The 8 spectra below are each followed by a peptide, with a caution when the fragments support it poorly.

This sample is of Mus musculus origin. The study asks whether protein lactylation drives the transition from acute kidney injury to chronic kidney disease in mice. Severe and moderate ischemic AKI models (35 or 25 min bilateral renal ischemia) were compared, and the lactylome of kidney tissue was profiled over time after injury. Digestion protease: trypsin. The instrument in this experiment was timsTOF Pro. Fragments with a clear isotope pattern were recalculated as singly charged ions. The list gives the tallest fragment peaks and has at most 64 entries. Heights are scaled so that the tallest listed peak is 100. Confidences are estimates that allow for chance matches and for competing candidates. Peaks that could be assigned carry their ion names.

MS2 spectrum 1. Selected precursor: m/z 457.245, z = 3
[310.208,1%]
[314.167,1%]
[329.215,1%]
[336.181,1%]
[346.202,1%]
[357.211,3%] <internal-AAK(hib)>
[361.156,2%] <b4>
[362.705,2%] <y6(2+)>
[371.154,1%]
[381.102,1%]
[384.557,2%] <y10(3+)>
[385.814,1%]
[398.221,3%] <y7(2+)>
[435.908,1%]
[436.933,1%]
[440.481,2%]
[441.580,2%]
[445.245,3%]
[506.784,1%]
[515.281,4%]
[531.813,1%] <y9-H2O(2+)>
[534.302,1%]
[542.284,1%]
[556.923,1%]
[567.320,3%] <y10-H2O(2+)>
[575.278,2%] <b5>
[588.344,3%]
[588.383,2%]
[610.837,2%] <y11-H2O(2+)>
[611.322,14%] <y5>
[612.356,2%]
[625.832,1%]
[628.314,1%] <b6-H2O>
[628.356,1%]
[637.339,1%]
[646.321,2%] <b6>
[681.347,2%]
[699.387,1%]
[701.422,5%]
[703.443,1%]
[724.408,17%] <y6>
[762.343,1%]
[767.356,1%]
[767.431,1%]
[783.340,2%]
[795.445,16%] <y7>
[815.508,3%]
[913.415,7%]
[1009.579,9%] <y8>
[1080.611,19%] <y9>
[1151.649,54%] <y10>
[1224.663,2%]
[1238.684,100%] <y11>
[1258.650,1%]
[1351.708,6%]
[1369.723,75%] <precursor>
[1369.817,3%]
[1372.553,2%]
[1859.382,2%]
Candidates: {"MSAAK(hib)AIADHIR": 0.90}
PTMs: hydroxyisobutyrylation on K5
Intensity explained: 81%
Bonds covered: 7 of 11
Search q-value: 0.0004
Order not shown by the fragments: A8-R12

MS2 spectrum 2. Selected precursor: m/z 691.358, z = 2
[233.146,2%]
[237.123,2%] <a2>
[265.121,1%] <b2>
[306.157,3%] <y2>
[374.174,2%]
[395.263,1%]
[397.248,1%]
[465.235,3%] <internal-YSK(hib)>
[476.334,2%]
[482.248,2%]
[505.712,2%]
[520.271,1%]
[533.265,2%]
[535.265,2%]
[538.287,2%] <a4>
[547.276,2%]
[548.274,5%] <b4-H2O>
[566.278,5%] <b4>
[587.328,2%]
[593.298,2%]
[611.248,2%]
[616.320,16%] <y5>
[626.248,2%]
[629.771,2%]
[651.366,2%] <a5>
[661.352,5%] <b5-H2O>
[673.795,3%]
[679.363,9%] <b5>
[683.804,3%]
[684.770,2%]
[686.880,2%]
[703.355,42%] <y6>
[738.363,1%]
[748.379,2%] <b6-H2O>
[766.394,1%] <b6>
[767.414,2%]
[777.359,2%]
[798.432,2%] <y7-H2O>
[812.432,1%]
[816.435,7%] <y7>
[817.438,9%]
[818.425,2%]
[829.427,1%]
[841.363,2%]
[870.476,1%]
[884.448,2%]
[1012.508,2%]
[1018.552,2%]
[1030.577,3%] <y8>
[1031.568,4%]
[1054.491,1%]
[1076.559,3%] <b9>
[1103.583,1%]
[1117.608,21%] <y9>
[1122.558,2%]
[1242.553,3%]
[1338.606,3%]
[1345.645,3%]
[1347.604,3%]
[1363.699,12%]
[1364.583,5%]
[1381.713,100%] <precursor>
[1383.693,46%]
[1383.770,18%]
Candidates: {"TYSK(hib)LSPNVMR": 0.90}
PTMs: hydroxyisobutyrylation on K4
Intensity explained: 59%
Bonds covered: 6 of 10
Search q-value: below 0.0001
Order not shown by the fragments: T1-Y2, P7-V9, M10-R11

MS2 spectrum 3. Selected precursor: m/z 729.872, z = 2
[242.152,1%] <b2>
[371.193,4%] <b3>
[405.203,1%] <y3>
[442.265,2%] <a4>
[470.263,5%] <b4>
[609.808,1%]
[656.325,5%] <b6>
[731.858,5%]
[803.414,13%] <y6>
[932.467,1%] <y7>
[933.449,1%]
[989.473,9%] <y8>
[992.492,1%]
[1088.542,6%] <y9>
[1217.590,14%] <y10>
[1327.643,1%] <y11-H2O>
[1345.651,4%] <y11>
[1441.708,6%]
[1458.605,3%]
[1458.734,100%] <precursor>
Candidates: {"IQEVGEPSK(hib)EEK": 0.85, "something unlisted": 0.15}
PTMs: hydroxyisobutyrylation on K9
Intensity explained: 91%
Bonds covered: 7 of 11
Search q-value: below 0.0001
Order not shown by the fragments: P7-K9, E10-K12

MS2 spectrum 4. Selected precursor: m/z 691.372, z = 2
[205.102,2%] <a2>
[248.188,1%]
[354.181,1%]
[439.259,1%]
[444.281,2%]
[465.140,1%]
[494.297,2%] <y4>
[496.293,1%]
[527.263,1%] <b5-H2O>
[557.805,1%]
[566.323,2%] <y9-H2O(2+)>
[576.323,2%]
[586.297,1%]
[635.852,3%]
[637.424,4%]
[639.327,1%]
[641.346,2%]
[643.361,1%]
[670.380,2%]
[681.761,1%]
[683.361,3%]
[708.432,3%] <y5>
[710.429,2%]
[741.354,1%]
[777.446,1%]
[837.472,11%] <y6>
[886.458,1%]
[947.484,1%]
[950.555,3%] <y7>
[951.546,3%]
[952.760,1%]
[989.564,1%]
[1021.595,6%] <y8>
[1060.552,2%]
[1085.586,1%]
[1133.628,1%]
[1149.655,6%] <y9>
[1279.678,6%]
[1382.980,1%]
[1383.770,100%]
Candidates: {"TMQALEK(hib)AYIK": 0.85, "TMQALEKAYIK(hib)": 0.05}
PTMs: hydroxyisobutyrylation on K7
Intensity explained: 19%
Bonds covered: 6 of 10
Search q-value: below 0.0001
Order not shown by the fragments: T1-M2, A8-K11

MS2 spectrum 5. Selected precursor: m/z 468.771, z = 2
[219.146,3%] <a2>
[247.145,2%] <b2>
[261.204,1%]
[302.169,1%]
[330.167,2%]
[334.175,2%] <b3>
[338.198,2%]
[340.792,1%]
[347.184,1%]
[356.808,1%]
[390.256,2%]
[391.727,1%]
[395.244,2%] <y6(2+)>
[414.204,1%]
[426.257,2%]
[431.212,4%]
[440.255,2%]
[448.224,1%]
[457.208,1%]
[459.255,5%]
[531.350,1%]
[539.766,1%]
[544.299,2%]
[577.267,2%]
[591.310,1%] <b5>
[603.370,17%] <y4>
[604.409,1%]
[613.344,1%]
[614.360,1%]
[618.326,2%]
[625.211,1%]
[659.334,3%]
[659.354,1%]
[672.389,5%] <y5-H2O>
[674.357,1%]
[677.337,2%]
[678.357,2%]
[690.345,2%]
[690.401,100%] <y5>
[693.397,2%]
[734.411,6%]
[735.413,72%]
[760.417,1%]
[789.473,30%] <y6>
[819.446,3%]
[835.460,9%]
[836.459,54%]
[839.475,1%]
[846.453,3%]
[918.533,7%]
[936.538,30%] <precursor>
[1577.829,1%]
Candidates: {"FVSKELK(hib)": 0.65, "FVSK(hib)ELK": 0.15, "something unlisted": 0.20}

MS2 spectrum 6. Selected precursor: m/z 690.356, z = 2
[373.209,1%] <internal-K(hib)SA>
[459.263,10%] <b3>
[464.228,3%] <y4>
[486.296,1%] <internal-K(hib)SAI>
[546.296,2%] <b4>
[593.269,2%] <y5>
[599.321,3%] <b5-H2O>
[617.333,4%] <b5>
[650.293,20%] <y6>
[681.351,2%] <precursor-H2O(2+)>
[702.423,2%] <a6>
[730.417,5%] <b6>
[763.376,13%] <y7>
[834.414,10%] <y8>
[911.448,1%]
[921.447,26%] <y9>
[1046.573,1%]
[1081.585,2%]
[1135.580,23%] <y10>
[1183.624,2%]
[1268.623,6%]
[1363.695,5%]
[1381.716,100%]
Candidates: {"LMK(hib)SAIGEGMTR": 0.90}
PTMs: hydroxyisobutyrylation on K3
Intensity explained: 51%
Bonds covered: 7 of 11
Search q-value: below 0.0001
Order not shown by the fragments: L1-M2, G9-R12

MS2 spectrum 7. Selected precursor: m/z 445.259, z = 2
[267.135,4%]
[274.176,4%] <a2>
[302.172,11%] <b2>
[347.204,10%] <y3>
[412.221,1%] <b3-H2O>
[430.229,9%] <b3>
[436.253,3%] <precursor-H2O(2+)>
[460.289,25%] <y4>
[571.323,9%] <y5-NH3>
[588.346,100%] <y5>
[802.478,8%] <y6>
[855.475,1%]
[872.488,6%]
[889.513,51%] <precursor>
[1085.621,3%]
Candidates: {"SK(hib)QITAR": 0.90}
PTMs: hydroxyisobutyrylation on K2
Intensity explained: 95%
Bonds covered: 4 of 6
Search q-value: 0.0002
Order not shown by the fragments: T5-R7

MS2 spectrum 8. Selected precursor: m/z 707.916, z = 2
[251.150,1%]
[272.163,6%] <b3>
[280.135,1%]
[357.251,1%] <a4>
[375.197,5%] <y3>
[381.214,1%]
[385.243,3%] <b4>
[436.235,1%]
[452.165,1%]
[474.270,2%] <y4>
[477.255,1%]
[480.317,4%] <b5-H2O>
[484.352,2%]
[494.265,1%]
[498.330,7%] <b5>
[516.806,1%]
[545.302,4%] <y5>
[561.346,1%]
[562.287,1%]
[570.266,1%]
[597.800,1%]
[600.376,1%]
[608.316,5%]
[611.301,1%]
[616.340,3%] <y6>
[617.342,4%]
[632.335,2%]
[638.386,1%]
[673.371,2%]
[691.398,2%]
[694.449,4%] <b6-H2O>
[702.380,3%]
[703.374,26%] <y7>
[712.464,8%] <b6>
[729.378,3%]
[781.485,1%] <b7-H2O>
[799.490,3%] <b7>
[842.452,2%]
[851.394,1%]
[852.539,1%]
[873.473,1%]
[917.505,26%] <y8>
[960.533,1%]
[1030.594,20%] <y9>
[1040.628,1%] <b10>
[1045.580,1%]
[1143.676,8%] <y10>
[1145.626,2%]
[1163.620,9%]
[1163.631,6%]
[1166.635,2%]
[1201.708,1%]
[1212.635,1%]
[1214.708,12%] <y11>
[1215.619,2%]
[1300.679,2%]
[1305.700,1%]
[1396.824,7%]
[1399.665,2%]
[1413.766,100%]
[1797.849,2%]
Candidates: {"TVALIK(hib)SAAVAER": 0.90}
PTMs: hydroxyisobutyrylation on K6
Intensity explained: 44%
Bonds covered: 9 of 12
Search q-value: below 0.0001
Order not shown by the fragments: T1-V2, A11-R13